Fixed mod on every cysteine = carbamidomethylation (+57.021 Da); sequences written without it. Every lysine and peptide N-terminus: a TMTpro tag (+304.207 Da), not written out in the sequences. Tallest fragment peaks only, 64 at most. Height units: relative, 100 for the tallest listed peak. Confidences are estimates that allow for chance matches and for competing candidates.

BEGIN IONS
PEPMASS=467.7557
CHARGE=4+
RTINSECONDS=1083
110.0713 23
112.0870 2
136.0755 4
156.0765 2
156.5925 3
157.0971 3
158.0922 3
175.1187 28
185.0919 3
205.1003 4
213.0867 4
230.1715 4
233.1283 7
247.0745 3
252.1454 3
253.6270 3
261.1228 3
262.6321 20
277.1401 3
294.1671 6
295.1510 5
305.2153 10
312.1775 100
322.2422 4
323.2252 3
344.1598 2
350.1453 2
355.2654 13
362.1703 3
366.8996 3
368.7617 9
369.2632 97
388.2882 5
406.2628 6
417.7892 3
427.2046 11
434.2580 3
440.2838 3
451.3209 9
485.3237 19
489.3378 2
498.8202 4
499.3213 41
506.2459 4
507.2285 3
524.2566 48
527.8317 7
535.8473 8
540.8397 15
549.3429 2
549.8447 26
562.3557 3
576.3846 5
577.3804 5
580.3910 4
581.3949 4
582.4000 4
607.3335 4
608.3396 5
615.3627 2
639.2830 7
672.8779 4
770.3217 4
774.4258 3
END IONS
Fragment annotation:
y1: 175.1187
y2: 312.1775
y2^2: 156.5925
y3: 427.2046
y4: 524.2566
y4^2: 262.6321
y5: 639.2830
y6: 770.3217
b1^2: 369.2632
b2^2: 417.7892
b3^2: 499.3213
b4^2: 549.8447
b5^2: 615.3627
b6^2: 672.8779
y1-NH3: 158.0922
y2-H2O: 294.1671
y2-NH3: 295.1510
y3-H2O^2: 205.1003
y4-H2O: 506.2459
y4-NH3: 507.2285
y4-H2O^2: 253.6270
b4-H2O^2: 540.8397
DP-CO internal: 185.0919
DP internal: 213.0867
PY-CO internal: 233.1283
MD internal: 247.0745
PY internal: 261.1228
PYT-H2O internal: 344.1598
PDH internal: 350.1453
PYT internal: 362.1703
immonium H: 110.0713
immonium R-NH3: 112.0870
immonium Y: 136.0755
whole tag: 305.2153
Plausible peptides: {"KPYTMDPDHR": "very strong, 99%"}
Modifications: only the fixed ones; Chemical formula: C70[13C]14H132N18[15N]4O23S; Calculated mass: 1866.9907 Da; Precursor error: +1.6 ppm; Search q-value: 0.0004; Protein's organism: Homo sapiens; Residues the ladder does not order: none

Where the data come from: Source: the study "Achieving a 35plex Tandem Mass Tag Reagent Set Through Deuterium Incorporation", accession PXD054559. Sample source (organism): Homo sapiens. Experimental condition: material: cells. Digest: trypsin. Fragmentation: HCD.